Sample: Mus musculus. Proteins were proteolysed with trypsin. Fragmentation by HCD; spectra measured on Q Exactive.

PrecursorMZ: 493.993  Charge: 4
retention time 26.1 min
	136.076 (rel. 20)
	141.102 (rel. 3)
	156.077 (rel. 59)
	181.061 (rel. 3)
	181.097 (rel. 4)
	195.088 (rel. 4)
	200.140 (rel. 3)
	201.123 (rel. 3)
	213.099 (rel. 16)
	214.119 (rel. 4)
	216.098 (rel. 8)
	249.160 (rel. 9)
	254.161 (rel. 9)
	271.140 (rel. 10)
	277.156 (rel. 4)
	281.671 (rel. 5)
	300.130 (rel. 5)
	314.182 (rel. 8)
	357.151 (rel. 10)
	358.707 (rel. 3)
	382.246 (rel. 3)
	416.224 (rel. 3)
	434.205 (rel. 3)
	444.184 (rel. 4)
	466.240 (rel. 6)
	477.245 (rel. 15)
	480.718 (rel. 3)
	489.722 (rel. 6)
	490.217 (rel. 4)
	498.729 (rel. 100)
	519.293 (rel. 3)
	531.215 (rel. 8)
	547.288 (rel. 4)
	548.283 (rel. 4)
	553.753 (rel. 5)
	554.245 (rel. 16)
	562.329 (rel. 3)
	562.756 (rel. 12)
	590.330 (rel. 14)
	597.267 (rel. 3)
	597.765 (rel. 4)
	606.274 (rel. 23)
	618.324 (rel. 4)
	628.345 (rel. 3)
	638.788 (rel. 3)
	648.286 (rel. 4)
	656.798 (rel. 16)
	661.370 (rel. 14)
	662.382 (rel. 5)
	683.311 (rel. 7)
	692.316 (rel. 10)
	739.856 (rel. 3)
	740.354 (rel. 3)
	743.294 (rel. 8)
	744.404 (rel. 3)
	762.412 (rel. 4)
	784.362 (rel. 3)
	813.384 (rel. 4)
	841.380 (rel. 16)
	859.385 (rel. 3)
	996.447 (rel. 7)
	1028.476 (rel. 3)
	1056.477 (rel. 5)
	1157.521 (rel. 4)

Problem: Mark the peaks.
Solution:
Imm-Y 136.08
y1 156.08
y2-H2O 195.09
y2 213.10
int. SQ 216.10
int. YL-CO 249.16
int. PR 254.16
int. YL 277.16
y3 300.13
b2 314.18
y4 357.15
b7-H2O²⁺ 416.22
y5 444.18
int. PRPD 466.24
b3 477.25
y10-H2O²⁺ 489.72
y10-NH3²⁺ 490.22
y10²⁺ 498.73
int. K(+114.04)YL 519.29
y6 531.22
y11-H2O²⁺ 553.75
y11-NH3²⁺ 554.25
y11²⁺ 562.76
b4 590.33
y12-H2O²⁺ 597.27
y12-NH3²⁺ 597.77
y12²⁺ 606.27
y13-NH3²⁺ 648.29
y13²⁺ 656.80
b5 661.37
y14-H2O²⁺ 683.31
y14²⁺ 692.32
y15-H2O²⁺ 739.86
y15-H2O²⁺ M+1 740.35
y8 743.29
b6-H2O 744.40
b6 762.41
y10 996.45

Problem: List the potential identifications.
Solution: AK(+114.04)YLATSQPRPDSSGSGH
Match confidence: very high

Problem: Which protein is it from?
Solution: Protein tweety homolog 3 (Ttyh3, Q6P5F7), residues 507 to 524.

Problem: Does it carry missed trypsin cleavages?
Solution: None.

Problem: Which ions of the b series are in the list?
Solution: b2, b3, b4, b5 and b6.